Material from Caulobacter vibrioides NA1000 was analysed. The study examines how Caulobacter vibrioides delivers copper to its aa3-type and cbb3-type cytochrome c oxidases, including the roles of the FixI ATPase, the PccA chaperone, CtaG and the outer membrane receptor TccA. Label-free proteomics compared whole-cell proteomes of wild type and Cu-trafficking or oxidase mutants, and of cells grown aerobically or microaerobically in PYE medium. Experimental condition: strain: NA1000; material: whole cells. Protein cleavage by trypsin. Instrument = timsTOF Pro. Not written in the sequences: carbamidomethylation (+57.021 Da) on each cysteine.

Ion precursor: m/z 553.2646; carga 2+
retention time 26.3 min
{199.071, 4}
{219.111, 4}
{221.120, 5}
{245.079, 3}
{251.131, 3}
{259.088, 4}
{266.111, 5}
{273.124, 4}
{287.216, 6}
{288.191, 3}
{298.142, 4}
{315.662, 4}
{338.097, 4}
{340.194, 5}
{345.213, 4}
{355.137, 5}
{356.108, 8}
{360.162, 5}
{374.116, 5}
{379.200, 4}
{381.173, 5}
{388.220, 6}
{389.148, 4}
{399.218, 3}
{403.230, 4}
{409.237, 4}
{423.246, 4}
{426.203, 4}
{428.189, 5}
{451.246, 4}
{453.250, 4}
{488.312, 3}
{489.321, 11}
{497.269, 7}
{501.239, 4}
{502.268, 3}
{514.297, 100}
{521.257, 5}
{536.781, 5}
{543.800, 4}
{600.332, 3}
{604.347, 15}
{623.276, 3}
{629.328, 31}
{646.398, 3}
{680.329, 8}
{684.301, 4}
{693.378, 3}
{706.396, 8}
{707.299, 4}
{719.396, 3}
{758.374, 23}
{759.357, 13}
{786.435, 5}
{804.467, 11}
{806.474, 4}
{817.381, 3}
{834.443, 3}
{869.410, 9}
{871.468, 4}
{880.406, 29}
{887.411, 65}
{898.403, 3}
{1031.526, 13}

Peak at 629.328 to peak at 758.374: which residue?
That is a gap of 129.046, so it matches glutamate (E) (residue mass 129.043).

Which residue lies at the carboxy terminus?
R, arginine.

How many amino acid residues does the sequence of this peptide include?
A total of 9 residues.

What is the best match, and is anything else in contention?
AFEEDPELR
Probability: 0.99

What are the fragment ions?
219.111 (b2), 245.079 (internal-ED), 497.269 (y4-NH3), 514.297 (y4), 629.328 (y5), 758.374 (y6), 869.410 (y7-H2O), 887.411 (y7)

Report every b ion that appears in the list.
b2.

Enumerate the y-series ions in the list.
y4, y5, y6 and y7.